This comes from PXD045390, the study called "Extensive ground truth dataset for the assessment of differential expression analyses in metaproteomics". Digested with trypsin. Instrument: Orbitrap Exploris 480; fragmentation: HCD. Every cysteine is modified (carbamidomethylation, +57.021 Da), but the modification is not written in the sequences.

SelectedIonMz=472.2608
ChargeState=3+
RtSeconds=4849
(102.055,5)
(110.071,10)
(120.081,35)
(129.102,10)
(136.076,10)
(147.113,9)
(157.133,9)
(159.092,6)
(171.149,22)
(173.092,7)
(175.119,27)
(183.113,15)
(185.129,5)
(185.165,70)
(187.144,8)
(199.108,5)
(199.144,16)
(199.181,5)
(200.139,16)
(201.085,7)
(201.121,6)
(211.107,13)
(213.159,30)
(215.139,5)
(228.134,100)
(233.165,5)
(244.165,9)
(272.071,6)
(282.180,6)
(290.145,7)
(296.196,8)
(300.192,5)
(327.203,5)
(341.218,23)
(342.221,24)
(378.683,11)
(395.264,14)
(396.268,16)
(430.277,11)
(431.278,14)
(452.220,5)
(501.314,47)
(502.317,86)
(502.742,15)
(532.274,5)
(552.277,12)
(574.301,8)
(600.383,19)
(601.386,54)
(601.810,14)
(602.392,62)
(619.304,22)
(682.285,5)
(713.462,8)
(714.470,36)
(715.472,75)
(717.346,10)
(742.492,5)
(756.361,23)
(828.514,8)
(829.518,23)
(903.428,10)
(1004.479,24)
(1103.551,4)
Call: LVVVTFHSLEDR, firm
Modifications: none
Formula: C64H103N17O19
Matched intensity: 28%
Bond coverage: 9 of 11
Observed mass: 1413.761 Da
Residues the ladder does not order: L1-V2, L9-E10
Peak annotations:
- E immonium, 102.055
- H immonium, 110.071
- F immonium, 120.081
- y(1)+, 175.119
- a(2)+, 185.165
- b(2)+, 213.159
- int. VVT-H2O, 282.180
- y(2)+, 290.145
- int. VVT, 300.192
- y(6)++, 378.683
- y(7)++, 452.220
- y(8)++, 502.742
- y(4)+, 532.274
- y(9)++, 552.277
- y(10)++, 601.810
- y(5)+, 619.304
- y(6)+, 756.361
- y(7)+, 903.428
- y(8)+, 1004.479
- y(9)+, 1103.551
Likely interfering peptide: LNLVAAAIR, charge 2, m/z 470.80; its peaks: b(2)+ 228.134, b(3)+ 341.218, y(4)+ 430.277, y(5)+ 501.314, y(6)+ 600.383, y(7)+ 713.462